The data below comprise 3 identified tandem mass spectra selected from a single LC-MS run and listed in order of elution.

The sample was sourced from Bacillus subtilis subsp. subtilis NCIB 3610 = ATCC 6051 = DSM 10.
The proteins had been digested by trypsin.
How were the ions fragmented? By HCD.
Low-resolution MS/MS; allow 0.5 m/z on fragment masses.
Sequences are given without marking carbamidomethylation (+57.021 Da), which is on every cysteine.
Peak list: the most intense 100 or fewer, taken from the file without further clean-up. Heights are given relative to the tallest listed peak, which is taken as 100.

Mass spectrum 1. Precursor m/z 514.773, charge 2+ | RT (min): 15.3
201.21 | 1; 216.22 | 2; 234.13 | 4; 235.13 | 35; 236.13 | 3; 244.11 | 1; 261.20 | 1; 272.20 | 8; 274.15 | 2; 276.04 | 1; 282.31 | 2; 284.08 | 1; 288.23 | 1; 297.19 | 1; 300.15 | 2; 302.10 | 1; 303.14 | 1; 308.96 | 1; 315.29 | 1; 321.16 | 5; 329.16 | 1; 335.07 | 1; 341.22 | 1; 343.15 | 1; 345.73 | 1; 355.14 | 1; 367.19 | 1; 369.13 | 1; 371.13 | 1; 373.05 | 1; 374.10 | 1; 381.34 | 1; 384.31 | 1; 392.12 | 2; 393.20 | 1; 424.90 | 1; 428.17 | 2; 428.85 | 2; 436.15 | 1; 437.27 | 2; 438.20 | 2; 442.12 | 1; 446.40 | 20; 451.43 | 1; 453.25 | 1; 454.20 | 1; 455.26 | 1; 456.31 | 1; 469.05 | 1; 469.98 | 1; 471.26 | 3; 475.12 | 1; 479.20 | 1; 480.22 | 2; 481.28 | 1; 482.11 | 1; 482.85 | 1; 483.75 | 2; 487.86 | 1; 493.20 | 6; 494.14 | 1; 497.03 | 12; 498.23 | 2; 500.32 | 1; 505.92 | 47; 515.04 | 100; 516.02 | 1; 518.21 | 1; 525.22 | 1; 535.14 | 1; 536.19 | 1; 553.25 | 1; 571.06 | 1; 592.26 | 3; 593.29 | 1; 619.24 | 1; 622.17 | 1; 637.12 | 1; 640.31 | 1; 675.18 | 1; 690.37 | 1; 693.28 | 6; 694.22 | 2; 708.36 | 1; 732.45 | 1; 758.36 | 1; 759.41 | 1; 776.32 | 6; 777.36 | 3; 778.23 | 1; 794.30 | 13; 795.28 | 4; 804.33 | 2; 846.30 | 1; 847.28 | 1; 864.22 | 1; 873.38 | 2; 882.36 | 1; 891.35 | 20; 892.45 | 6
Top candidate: HPTTVTASSK (99%)
Cleavages seen: 8 of 9
Order not fixed by the main ion series: S9-K10
What each peak is: 234.13 y2 | 235.13 b2 | 321.16 y3 | 374.10 y4-18 | 392.12 y4 | 393.20 y4 M+1 | 446.40 y9^2 | 475.12 y5-18 | 493.20 y5 | 494.14 y5 M+1 | 505.92 precursor-18^2 | 536.19 b5 | 592.26 y6 | 593.29 y6 M+1 | 690.37 b7-18 | 693.28 y7 | 694.22 y7 M+1 | 708.36 b7 | 776.32 y8-18 | 794.30 y8 | 873.38 y9-18 | 891.35 y9 | 892.45 y9 M+1

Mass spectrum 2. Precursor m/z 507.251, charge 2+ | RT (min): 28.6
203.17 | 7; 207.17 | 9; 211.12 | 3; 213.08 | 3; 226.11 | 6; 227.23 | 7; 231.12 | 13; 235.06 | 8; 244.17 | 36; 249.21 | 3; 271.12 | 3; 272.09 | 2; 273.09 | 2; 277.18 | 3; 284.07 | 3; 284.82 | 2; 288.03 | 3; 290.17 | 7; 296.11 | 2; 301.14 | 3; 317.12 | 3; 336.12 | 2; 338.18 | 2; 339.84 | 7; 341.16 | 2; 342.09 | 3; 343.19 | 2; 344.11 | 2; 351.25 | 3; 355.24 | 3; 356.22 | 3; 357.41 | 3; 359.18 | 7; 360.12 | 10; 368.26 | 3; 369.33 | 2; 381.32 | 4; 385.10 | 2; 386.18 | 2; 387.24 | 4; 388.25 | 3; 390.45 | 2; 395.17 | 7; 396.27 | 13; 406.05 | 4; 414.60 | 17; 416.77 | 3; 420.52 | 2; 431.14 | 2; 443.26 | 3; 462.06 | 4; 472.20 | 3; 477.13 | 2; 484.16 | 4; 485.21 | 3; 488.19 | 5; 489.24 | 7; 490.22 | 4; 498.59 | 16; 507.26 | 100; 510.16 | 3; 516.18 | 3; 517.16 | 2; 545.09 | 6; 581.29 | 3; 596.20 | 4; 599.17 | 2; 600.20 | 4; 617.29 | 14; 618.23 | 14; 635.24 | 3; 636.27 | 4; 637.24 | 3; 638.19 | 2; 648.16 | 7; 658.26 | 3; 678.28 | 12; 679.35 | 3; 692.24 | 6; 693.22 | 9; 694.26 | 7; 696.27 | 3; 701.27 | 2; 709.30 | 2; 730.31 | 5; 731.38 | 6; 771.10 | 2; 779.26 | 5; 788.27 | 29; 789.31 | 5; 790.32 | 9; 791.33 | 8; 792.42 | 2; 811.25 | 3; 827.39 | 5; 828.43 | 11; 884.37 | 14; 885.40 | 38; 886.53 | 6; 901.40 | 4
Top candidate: YATPADFTK (90%)
Cleavages seen: 5 of 8
Order not fixed by the main ion series: Y1-A2, F7-K9
What each peak is: 207.17 a2 | 235.06 b2 | 336.12 b3 | 339.84 y6^2 | 395.17 y3 | 498.59 precursor-18^2 | 510.16 y4 | 581.29 y5 | 678.28 y6 | 679.35 y6 M+1 | 779.26 y7

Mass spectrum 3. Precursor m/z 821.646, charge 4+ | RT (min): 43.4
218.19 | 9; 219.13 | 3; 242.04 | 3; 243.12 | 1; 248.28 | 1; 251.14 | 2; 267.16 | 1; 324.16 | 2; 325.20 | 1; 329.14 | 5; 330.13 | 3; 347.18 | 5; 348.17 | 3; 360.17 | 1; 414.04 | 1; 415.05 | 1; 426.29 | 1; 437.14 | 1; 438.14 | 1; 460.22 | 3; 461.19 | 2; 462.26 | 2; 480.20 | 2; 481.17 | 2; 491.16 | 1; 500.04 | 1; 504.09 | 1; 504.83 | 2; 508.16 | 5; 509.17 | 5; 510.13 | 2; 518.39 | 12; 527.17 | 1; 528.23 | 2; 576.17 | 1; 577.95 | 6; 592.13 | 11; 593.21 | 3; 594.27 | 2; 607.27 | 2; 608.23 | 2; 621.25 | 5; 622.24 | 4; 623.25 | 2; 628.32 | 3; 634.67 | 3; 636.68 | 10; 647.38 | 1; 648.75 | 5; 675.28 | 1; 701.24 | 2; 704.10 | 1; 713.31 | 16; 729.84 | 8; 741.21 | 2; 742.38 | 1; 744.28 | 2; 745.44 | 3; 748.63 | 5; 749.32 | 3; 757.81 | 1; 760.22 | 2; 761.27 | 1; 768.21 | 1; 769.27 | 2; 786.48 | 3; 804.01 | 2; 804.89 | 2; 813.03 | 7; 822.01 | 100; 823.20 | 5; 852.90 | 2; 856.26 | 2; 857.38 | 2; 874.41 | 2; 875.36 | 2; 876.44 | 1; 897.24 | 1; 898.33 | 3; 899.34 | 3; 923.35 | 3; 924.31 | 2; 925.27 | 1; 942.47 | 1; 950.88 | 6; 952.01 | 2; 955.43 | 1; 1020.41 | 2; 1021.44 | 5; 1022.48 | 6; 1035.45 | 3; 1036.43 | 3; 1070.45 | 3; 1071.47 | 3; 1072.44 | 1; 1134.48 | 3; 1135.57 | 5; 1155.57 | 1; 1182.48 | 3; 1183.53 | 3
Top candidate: KIDCGADYFVSQPVYSEQQLVDIHNETK (90%)
Cleavages seen: 9 of 27
Order not fixed by the main ion series: K1-D7, V10-Q12, P13-L20, D22-I23, N25-E26, T27-K28
What each peak is: 248.28 y2 | 329.14 a3 | 360.17 y3-17 | 491.16 y4 | 628.32 y5 | 760.22 b7 | 856.26 y7 | 923.35 b8 | 924.31 b8 M+1 | 950.88 y16^2 | 955.43 y8 | 1070.45 b9